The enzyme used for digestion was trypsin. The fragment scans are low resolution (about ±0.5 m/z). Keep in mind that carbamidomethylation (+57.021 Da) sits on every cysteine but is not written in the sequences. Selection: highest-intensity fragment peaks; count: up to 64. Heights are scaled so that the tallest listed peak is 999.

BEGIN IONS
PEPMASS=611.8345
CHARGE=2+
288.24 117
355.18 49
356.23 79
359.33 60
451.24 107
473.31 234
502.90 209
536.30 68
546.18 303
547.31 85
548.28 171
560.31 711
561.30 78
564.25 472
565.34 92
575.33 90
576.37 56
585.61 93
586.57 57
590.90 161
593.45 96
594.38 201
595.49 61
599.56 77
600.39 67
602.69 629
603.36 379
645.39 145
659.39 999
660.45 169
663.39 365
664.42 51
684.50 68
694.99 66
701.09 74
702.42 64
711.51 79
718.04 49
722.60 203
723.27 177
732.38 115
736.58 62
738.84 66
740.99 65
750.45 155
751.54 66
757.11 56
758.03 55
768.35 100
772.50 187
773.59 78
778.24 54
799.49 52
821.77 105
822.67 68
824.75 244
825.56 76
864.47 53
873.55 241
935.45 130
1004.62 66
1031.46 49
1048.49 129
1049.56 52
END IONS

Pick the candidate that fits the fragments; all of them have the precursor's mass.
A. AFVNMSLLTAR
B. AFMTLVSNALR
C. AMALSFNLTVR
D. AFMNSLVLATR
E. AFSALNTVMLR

Answer B: AFMTLVSNALR. Matching b and y ions: 5 for A, 17 for B, 3 for C, 6 for D and 6 for E.

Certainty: 99%
Explained peaks:
| m/z | ion |
|---|---|
| 288.24 | y2 |
| 359.33 | y3 |
| 473.31 | y4 |
| 560.31 | y5 |
| 659.39 | y6 |
| 772.50 | y7 |
| 873.55 | y8 |
| 1004.62 | y9 |
| 502.90 | y9^2+ |
| 451.24 | b4 |
| 564.25 | b5 |
| 663.39 | b6 |
| 750.45 | b7 |
| 864.47 | b8 |
| 935.45 | b9 |
| 1048.49 | b10 |
| 645.39 | b6-H2O |
| 732.38 | b7-H2O |
| 1031.46 | b10-NH3 |
| 536.30 | a5 |
| 602.69 | prec-H2O^2+ |
| 561.30 | y5 isotope |
| 565.34 | b5 isotope |
| 660.45 | y6 isotope |
| 664.42 | b6 isotope |
| 751.54 | b7 isotope |
| 773.59 | y7 isotope |
| 1049.56 | b10 isotope |